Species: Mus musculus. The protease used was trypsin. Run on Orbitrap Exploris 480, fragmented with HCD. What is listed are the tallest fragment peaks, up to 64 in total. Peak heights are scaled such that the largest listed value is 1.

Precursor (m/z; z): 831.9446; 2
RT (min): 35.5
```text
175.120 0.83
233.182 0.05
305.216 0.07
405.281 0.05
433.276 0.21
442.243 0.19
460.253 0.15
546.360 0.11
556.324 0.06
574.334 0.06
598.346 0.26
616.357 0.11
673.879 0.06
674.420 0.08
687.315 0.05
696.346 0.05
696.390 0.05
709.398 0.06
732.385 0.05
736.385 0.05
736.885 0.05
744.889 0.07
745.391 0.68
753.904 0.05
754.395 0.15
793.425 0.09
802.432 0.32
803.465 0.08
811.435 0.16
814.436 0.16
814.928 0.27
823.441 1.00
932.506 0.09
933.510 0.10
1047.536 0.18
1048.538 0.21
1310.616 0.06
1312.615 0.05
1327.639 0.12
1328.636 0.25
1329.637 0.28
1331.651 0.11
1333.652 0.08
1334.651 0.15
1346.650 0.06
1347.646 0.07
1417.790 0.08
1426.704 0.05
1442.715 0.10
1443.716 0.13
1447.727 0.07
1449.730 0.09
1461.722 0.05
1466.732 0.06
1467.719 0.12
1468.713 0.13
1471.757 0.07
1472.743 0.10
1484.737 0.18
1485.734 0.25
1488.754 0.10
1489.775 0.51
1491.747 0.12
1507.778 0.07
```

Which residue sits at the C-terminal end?
Arginine, symbol R.

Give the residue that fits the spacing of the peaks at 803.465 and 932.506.
The gap equals 129.041 and corresponds to glutamate (E), which has a residue mass of 129.043.

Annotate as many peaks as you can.
175.120: y1
305.216: intact tag
405.281: a1
433.276: b1
442.243: y4-H2O
460.253: y4
546.360: b2
598.346: y5-H2O
616.357: y5
674.420: b3
744.889: b10^2+
803.465: b4
932.506: b5
933.510: b5 13C
1047.536: b6
1048.538: b6 13C
1471.757: b10-NH3

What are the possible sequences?
1. [TMTpro]-QLQEEDRGIDR (0.99)

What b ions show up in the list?
b1, b2, b3, b4, b5, b6 and b10.

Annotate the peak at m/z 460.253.
The peak at m/z 460.253 is the ion y4, which here means the last 4 residues (GIDR), charge 1+.